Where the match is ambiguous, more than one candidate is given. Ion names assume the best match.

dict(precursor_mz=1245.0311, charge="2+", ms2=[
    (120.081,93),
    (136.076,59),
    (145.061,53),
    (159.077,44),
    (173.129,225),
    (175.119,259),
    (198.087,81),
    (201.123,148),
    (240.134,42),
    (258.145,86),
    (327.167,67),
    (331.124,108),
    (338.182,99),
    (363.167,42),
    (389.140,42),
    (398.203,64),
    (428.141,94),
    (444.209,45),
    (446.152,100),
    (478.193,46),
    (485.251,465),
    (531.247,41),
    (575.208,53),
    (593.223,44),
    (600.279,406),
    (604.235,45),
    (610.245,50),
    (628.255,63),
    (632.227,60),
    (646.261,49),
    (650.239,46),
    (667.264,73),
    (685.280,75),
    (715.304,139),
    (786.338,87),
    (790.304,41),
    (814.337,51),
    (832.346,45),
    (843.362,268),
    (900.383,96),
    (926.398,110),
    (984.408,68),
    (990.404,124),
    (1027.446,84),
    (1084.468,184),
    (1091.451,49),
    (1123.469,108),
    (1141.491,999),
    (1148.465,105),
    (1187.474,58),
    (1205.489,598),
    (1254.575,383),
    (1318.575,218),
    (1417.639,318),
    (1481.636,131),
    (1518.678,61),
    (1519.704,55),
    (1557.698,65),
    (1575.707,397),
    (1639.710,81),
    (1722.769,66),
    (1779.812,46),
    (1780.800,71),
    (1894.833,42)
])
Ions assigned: 120.08: imm(F); 136.08: imm(Y); 145.06: int. GS; 159.08: int. SA; 173.13: a2; 175.12: y1; 201.12: b2; 240.13: b3-H2O; 258.15: b3; 327.17: b4-H2O; 331.12: int. GSAD; 338.18: y2; 363.17: int. GFGT; 398.20: b5-H2O; 485.25: y3; 531.25: b6; 600.28: y4; 628.26: b7-H2O; 646.26: b7; 685.28: b8-H2O; 715.30: y5; 786.34: y6; 832.35: b9-H2O; 843.36: y7; 926.40: y8-CH4SO; 990.40: y8; 1027.45: y9-CH4SO; 1084.47: y10-CH4SO; 1091.45: y9; 1141.49: y11-CH4SO; 1148.47: y10; 1187.47: y11-H2O; 1205.49: y11; 1254.58: y12-CH4SO; 1318.58: y12; 1417.64: y13-CH4SO; 1481.64: y13; 1518.68: y14-CH4SO; 1575.71: y15-CH4SO; 1639.71: y15; 1722.77: y16-CH4SO; 1894.83: y18-CH4SO
Rank 1: SLGSADDGFGTYIGGTM[Oxidation]GADDFYR, probability 99%
Precursor mass error: -0.5 ppm
Explained intensity: 84%
Backbone bonds with an ion: 18 of 23
Precursor neutral mass: 2488.048 Da
Specificity: one end was not made by the enzyme

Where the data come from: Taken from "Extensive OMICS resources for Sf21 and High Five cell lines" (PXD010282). The study's record names Spodoptera frugiperda and Trichoplusia ni. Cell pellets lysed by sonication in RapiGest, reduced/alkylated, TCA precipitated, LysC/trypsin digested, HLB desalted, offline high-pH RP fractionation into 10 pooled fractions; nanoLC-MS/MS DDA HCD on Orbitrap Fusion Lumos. Sample details: strain: Sf21; material: cells; extract: tryptic peptides, high pH reversed-phase prefractionated; method: MaxQuant Andromeda peak list, HCD FTMS. The digest was prepared with trypsin. Fragment peaks have been charge-reduced to 1+ wherever their charge could be determined.